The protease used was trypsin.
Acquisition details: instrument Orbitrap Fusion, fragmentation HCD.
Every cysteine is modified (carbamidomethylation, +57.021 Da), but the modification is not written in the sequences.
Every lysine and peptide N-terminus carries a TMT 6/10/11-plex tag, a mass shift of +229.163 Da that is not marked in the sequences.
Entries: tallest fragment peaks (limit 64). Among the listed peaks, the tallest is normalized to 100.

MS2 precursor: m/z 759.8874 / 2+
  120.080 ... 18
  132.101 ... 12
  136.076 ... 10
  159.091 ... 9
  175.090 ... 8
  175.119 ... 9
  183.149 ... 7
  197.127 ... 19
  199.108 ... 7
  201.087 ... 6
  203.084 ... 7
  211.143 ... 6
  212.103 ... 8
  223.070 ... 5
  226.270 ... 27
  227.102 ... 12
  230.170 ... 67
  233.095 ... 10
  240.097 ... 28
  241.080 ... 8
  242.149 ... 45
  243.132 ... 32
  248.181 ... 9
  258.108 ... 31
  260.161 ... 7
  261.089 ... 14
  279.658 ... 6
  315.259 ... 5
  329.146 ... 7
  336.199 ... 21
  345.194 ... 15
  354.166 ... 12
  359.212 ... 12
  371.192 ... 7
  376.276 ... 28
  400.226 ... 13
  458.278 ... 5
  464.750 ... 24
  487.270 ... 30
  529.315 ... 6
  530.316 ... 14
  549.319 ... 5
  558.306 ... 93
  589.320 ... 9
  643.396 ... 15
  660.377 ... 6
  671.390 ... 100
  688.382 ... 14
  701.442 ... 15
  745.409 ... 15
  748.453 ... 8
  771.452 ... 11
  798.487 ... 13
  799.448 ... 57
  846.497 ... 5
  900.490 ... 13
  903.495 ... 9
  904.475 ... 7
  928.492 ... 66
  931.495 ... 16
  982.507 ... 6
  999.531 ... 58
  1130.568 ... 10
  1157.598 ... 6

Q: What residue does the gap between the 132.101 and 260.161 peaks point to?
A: Difference 128.060, in line with glutamine (Q) (residue mass 128.059).

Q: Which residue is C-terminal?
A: L/I (leucine or isoleucine).

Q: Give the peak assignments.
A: 132.101 (y1 +L) | 260.161 (y2 +Q) | 359.212 (b1 +E) | 487.270 (b2 +Q) | 558.306 (b3 +A) | 671.390 (b4 +L) | 799.448 (b5 +Q) | 928.492 (b6 +E) | 999.531 (b7 +A) | 1130.568 (b8 +M) | 242.149 (y2-H2O) | 243.132 (y2-NH3) | 371.192 (y3-H2O) | 982.507 (b7-NH3) | 530.316 (a3) | 643.396 (a4) | 771.452 (a5) | 175.090 (internal-AM-CO) | 201.087 (internal-EA) | 203.084 (internal-AM) | 233.095 (internal-ME-CO) | 240.097 (internal-QE-H2O) | 258.108 (internal-QE) | 261.089 (internal-ME) | 329.146 (internal-QEA) | 230.170 (intact tag)

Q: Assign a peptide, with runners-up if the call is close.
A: EQALQEAMEQL (99%)

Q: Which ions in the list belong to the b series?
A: b1, b2, b3, b4, b5, b6, b7 and b8.